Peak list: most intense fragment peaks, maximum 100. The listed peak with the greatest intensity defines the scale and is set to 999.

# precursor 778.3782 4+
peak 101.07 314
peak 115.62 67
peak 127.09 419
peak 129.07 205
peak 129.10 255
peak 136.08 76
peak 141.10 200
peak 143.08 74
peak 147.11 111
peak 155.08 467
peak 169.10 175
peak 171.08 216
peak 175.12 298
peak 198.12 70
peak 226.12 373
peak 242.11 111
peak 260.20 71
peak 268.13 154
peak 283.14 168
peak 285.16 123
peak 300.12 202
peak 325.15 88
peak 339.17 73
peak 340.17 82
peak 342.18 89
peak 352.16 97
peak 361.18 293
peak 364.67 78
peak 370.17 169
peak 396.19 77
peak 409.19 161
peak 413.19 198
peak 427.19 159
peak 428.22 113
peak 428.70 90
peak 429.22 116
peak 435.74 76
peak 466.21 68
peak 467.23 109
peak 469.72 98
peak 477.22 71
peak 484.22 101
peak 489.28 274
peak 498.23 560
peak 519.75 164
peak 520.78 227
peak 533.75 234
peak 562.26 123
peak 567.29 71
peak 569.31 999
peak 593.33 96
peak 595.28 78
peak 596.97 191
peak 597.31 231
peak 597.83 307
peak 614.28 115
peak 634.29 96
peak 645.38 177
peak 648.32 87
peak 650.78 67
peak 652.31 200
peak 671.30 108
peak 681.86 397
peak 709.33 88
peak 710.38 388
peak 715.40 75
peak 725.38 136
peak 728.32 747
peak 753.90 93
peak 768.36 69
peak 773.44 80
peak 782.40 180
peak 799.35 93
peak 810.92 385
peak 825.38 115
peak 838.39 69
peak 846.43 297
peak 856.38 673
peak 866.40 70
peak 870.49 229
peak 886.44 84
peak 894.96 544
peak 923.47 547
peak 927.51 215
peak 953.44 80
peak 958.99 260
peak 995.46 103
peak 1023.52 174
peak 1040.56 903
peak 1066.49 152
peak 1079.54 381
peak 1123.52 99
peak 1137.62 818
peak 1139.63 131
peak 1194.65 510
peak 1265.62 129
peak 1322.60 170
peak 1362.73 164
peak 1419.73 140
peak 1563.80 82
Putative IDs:
1. GAP[+15.9949]GEKGEGGPP[+15.9949]GAAGPAGGSGPAGPP[+15.9949]GPQGVKGER - 60%
Measured neutral mass: 3109.484 Da
Peak assignments: 175.12 (y1), 361.18 (y3), 489.28 (y4), 645.38 (y6), 773.44 (y7), 870.49 (y8), 435.74 (y8++), 927.51 (y9), 1040.56 (y10), 520.78 (y10++), 1137.62 (y11), 569.31 (y11++), 1194.65 (y12), 597.83 (y12++), 1362.73 (y14), 681.86 (y14++), 1419.73 (y15), 710.38 (y15++), 753.90 (y16++), 1563.80 (y17), 782.40 (y17++), 810.92 (y18++), 846.43 (y19++), 894.96 (y20++), 596.97 (y20+++), 923.47 (y21++), 958.99 (y22++), 1079.54 (y25++), 129.07 (b2), 242.11 (b3), 799.35 (b9), 856.38 (b10), 428.70 (b10++), 953.44 (b11), 477.22 (b11++), 1066.49 (b12), 533.75 (b12++), 1123.52 (b13), 562.26 (b13++), 1322.60 (b16), 1023.52 (y10-NH3), 886.44 (y20-NH3++), 595.28 (b7-H2O), 866.40 (b22-NH3++), 101.07 (a2), 127.09 (int GP-CO), 141.10 (int PA-CO), 143.08 (int AA), 155.08 (int GP), 169.10 (int PA), 171.08 (int P[+15.9949]G), 198.12 (int PQ-CO), 226.12 (int PQ), 268.13 (int GPP[+15.9949]), 283.14 (int GPQ), 285.16 (int QGV), 300.12 (int P[+15.9949]GE), 325.15 (int GGPP[+15.9949]), 339.17 (int PP[+15.9949]GA), 340.17 (int GPQG), 370.17 (int P[+15.9949]GAAG), 396.19 (int P[+15.9949]GPQ), 427.19 (int PAGGSG), 428.22 (int P[+15.9949]GEK), 467.23 (int PP[+15.9949]GAAG), 614.28 (int P[+15.9949]GEKGE), 597.31 (y20+++ isotope)

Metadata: The sample: organism: human gut metagenome; material: feces; clinical group: healthy. The proteins underwent trypsin digestion. These are HCD spectra acquired on orbitrap.